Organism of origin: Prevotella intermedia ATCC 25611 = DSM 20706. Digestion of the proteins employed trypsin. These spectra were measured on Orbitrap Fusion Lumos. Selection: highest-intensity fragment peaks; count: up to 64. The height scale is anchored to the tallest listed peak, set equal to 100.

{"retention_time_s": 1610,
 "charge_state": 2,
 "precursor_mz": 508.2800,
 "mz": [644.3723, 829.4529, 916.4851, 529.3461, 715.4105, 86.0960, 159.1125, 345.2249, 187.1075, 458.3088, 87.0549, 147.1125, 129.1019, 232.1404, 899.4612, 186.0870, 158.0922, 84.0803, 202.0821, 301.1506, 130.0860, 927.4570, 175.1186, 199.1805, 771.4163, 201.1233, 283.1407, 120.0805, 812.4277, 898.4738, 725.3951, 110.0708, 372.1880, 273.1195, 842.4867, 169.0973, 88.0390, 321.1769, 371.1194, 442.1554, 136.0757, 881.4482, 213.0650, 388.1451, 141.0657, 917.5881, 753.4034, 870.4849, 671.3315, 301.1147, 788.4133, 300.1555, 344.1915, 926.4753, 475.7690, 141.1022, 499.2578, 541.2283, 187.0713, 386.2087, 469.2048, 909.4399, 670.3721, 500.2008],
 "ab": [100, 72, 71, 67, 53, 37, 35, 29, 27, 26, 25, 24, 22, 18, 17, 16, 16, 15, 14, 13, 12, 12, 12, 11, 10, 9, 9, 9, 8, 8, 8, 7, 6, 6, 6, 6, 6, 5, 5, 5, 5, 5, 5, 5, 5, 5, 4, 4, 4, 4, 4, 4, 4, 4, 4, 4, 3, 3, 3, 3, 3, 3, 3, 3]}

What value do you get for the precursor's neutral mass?
1014.545 Da, obtained as 2 × (m/z − 1.00728).

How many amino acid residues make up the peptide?
Length: 10 residues.

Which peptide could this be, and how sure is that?
VSNADAIIGR
Match probability: 99%
Other candidates: none

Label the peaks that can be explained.
644.37: y6; 829.45: y8; 916.49: y9; 529.35: y5; 715.41: y7; 86.10: imm L/I; 159.11: a2; 345.22: y3; 187.11: b2; 458.31: y4; 87.05: imm N; 232.14: y2; 899.46: y9-NH3; 186.09: int(NA); 158.09: y1-NH3; 202.08: int(SN); 301.15: b3; 175.12: y1; 283.14: b3-H2O; 812.43: y8-NH3; 898.47: y9-H2O; 372.19: b4; 273.12: int(SNA); 169.10: b2-H2O; 88.04: imm D; 388.15: int(SNAD); 671.33: b7; 301.11: int(NAD); 300.16: int(DAI); 344.19: a4; 541.23: b6-NH3; 187.07: int(AD); 469.20: b5-H2O

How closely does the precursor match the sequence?
Compared with the calculated m/z (508.2802), the error amounts to -0.4 ppm.

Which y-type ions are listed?
y1, y2, y3, y4, y5, y6, y7, y8 and y9.

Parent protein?
NfeD-like C-terminal domain-containing protein (CTM50_05645, A0A2D3NAX7), residues 86 to 95 (not unique: other genes encoding it, 11).